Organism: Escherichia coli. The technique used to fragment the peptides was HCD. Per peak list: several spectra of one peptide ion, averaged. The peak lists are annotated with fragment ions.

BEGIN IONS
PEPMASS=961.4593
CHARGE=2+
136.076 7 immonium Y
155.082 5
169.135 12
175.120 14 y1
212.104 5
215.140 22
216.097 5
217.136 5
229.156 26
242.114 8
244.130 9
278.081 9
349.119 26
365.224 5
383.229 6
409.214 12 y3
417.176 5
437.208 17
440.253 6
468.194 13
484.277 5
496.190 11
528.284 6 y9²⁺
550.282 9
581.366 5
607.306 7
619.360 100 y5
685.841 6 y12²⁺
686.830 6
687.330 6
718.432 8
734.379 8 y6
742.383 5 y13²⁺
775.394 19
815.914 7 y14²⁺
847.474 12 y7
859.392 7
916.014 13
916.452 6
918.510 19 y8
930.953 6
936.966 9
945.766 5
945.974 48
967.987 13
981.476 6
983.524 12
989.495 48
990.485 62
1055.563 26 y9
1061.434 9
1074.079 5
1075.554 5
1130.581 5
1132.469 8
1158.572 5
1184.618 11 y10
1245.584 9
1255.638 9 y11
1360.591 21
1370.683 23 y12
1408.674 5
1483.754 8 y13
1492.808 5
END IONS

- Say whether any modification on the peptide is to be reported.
  Yes, it bears oxidation on C2.

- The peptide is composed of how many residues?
  It contains 17 residues.

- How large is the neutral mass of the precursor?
  M = (m/z − 1.00728) × 2 = 1920.904 Da.

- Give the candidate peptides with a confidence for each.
  #1 TC[Oxidation]AFIDAEHALDPIYAR | firm